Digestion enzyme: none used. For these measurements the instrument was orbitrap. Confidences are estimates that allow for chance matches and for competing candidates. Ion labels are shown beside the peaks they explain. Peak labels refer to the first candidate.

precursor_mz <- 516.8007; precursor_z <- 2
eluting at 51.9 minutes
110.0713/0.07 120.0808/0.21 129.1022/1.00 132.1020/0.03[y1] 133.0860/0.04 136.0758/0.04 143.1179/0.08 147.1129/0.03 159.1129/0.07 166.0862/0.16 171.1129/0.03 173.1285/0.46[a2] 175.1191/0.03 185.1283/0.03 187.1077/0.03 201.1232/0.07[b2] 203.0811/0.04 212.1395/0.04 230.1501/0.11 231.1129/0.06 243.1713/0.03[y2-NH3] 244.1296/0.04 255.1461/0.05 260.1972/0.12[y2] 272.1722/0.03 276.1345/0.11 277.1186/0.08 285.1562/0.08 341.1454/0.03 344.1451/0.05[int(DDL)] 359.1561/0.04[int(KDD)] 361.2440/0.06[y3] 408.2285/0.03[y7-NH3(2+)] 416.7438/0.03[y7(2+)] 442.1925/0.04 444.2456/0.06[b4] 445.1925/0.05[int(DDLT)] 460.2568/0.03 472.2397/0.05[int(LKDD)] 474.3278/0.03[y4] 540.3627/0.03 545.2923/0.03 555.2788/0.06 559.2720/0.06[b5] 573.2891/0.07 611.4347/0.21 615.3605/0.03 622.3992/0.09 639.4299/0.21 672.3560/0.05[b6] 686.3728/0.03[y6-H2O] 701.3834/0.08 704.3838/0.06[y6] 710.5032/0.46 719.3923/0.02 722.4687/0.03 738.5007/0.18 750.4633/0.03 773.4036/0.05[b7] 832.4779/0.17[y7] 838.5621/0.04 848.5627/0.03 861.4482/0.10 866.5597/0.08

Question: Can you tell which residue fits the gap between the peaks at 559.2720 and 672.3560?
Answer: The interval measures 113.0840 and matches leucine or isoleucine (L/I), residue mass 113.0841.

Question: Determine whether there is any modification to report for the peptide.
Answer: No.

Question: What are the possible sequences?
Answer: SLKDDLTKL
Certainty: 99%
Other possibilities: none
Likely interfering peptide: KVRVGVVQF, 2+, precursor 516.32. Ions: y1 (166.0862), b5 (540.3627), b6 (639.4299), b7 (738.5007), b8 (866.5597)